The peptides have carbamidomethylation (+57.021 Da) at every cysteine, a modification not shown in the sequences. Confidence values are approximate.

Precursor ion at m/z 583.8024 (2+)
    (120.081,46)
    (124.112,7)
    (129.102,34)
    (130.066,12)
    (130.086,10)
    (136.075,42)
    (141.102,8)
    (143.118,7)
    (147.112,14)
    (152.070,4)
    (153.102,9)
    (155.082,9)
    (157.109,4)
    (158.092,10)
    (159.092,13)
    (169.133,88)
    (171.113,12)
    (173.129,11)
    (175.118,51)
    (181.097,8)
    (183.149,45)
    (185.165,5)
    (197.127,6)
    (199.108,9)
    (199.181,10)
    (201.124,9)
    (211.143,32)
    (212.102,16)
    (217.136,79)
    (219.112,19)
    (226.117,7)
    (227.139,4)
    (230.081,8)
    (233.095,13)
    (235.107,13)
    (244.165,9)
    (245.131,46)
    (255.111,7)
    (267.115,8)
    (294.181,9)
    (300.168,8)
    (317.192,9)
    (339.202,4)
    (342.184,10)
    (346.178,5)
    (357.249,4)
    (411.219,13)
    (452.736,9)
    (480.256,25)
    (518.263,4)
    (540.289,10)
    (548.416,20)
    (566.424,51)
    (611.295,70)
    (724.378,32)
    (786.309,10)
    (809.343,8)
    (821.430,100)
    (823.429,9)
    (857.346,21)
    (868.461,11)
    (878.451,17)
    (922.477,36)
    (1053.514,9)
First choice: LMTPIMYAAR, probability 0.99
Modifications: none
Formula: C52H87N13O13S2
Calculated monoisotopic mass: 1165.5988 Da
Error: -7.3 ppm
Share of listed intensity explained: 56%
Backbone bonds with an ion: 8 of 9
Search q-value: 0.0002
Protein's organism: Mus musculus
Fragment annotation: 136.075 imm Y, 157.109 y1-H2O, 158.092 y1-NH3, 171.113 TP-CO internal, 175.118 y1, 181.097 TP-H2O internal, 183.149 PI-CO internal, 199.108 TP internal, 211.143 PI internal, 217.136 a2, 233.095 MT internal, 235.107 YA internal, 245.131 b2, 300.168 y3-NH3, 317.192 y3, 342.184 PIM internal, 346.178 b3, 411.219 y7²⁺, 452.736 y8-H2O²⁺, 480.256 y4, 518.263 y9-H2O²⁺, 611.295 y5, 724.378 y6, 821.430 y7, 922.477 y8, 1053.514 y9

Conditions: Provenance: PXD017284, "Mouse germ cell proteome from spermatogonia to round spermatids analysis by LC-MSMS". The sample was sourced from Mus musculus. Sample conditions: material: male germ cells; fraction: fraction 5. Proteins were cut into peptides with trypsin. Spectra were recorded on Q Exactive HF using HCD fragmentation.